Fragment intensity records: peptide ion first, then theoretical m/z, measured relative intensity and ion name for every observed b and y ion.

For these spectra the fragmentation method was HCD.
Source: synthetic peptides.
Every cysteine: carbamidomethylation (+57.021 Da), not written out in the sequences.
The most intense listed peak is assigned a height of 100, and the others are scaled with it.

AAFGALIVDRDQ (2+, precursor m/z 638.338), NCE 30
[
143.0815[7%] [b2]
147.0764[3%] [y1]
262.1034[2%] [y2]
290.1499[5%] [b3]
347.1714[22%] [b4]
418.2045[40%] [y3]
531.2925[20%] [b6]
533.2314[28%] [y4]
567.3011[3%] [y10²⁺]
632.2998[96%] [y5]
644.3766[4%] [b7]
743.4450[1%] [b8]
745.3839[100%] [y6]
858.4680[64%] [y7]
929.5051[21%] [y8]
986.5266[47%] [y9]
1014.5731[2%] [b10]
1129.6000[3%] [b11]
1133.5950[11%] [y10]
]

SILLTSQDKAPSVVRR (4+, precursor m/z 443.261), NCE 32
[
175.1190[14%] [y1]
201.1234[24%] [b2]
314.2074[3%] [b3]
357.2245[7%] [y6²⁺]
385.8913[3%] [y10³⁺]
392.7430[9%] [y7²⁺]
414.9019[14%] [y11³⁺]
430.2885[2%] [y3]
448.5845[29%] [y12³⁺]
456.7905[35%] [y8²⁺]
486.2792[17%] [y13³⁺]
514.3040[19%] [y9²⁺]
523.9739[10%] [y14³⁺]
578.3333[15%] [y10²⁺]
621.8493[46%] [y11²⁺]
672.3731[100%] [y12²⁺]
713.4417[6%] [y6]
720.4089[2%] [b14²⁺]
728.9152[16%] [y13²⁺]
784.4788[2%] [y7]
]

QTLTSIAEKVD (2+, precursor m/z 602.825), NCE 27
[
134.0448[20%] [y1]
230.1135[51%] [b2]
233.1132[27%] [y2]
343.1976[14%] [b3]
361.2082[43%] [y3]
381.2056[4%] [y7²⁺]
431.7295[14%] [y8²⁺]
444.2453[10%] [b4]
486.7717[4%] [b9²⁺]
488.2715[2%] [y9²⁺]
490.2508[27%] [y4]
531.2773[4%] [b5]
536.3058[27%] [b10²⁺]
561.2878[100%] [y5]
644.3614[4%] [b6]
674.3719[41%] [y6]
715.3985[2%] [b7]
761.4039[65%] [y7]
844.4411[10%] [b8]
862.4517[80%] [y8]
972.5360[6%] [b9]
975.5357[43%] [y9]
1071.6045[6%] [b10]
1076.5834[8%] [y10]
]

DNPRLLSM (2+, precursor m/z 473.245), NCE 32
[
150.0583[92%] [y1]
230.0771[19%] [b2]
237.0903[51%] [y2]
358.7098[5%] [y6²⁺]
483.2310[13%] [b4]
596.3151[16%] [b5]
709.3992[28%] [b6]
716.4124[100%] [y6]
796.4312[18%] [b7]
]

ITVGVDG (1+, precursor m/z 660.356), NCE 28
[
191.0663[29%] [y2]
215.1390[24%] [b2]
290.1347[9%] [y3]
314.2074[6%] [b3]
347.1561[33%] [y4]
371.2289[70%] [b4]
446.2245[100%] [y5]
470.2973[86%] [b5]
547.2722[20%] [y6]
585.3243[35%] [b6]
]

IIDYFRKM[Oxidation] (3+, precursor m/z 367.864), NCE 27
[
166.0532[12%] [y1]
227.1754[5%] [b2]
294.1482[3%] [y2]
299.1625[6%] [y4²⁺]
342.2024[1%] [b3]
380.6942[67%] [y5²⁺]
438.2076[100%] [y6²⁺]
450.2493[12%] [y3]
494.7497[80%] [y7²⁺]
597.3177[44%] [y4]
760.3810[35%] [y5]
875.4080[43%] [y6]
]

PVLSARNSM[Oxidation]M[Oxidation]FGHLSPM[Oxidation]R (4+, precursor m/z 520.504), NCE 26
[
197.1284[18%] [b2]
310.2125[3%] [b3]
378.6947[1%] [y6²⁺]
419.2071[4%] [y3]
487.5640[7%] [b13³⁺]
506.2391[7%] [y4]
525.2587[3%] [b14³⁺]
554.2573[2%] [y9²⁺]
560.2679[1%] [b10²⁺]
561.5901[3%] [y14³⁺]
590.6008[19%] [y15³⁺]
619.3232[6%] [y5]
628.2955[100%] [y16³⁺]
661.3184[28%] [y17³⁺]
730.8423[3%] [b13²⁺]
]

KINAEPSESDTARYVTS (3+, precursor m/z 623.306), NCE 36
[
106.0499[94%] [y1]
207.0975[79%] [y2]
242.1863[12%] [b2]
356.2292[9%] [b3]
427.2664[15%] [b4]
478.7378[9%] [b9²⁺]
556.3090[100%] [b5]
625.3304[9%] [y5]
696.3675[47%] [y6]
700.3442[47%] [b13²⁺]
740.3937[29%] [b7]
781.8759[47%] [b14²⁺]
797.4152[29%] [y7]
831.4101[35%] [b15²⁺]
869.4363[21%] [b8]
912.4421[21%] [y8]
999.4742[26%] [y9]
1071.4952[9%] [b10]
]

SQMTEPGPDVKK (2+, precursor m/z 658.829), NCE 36
[
147.1128[5%] [y1]
216.0979[87%] [b2]
275.2078[9%] [y2]
347.1384[9%] [b3]
370.7187[2%] [y7²⁺]
374.2762[12%] [y3]
448.1860[3%] [b4]
577.2286[1%] [b5]
586.3559[10%] [y5]
643.3774[11%] [y6]
740.4301[100%] [y7]
869.4727[6%] [y8]
970.5204[20%] [y9]
1101.5609[21%] [y10]
]

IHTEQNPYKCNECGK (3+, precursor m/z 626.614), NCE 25
[
251.1503[29%] [b2]
352.1979[1%] [b3]
364.1649[1%] [y3]
578.2497[4%] [y9²⁺]
607.2504[1%] [y5]
699.3005[4%] [y11²⁺]
723.3420[4%] [b6]
757.8383[3%] [b12²⁺]
763.8218[8%] [y12²⁺]
767.2811[5%] [y6]
814.3456[100%] [y13²⁺]
882.8751[4%] [y14²⁺]
895.3760[4%] [y7]
1155.4922[3%] [y9]
]

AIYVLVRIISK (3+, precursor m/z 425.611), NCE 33
[
147.1128[21%] [y1]
185.1284[21%] [b2]
234.1448[30%] [y2]
347.2289[4%] [y3]
348.1918[3%] [b3]
358.2449[2%] [y6²⁺]
414.7869[27%] [y7²⁺]
460.3130[3%] [y4]
464.3211[27%] [y8²⁺]
545.8528[45%] [y9²⁺]
602.3948[2%] [y10²⁺]
616.4141[12%] [y5]
715.4825[30%] [y6]
828.5665[100%] [y7]
927.6349[21%] [y8]
1090.6982[2%] [y9]
]

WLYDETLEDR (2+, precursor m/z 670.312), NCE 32
[
175.1190[16%] [y1]
290.1459[10%] [y2]
300.1707[24%] [b2]
419.1885[6%] [y3]
463.2340[1%] [b3]
532.2725[8%] [y4]
633.3203[18%] [y5]
762.3629[24%] [y6]
877.3898[33%] [y7]
1040.4531[100%] [y8]
1153.5371[19%] [y9]
]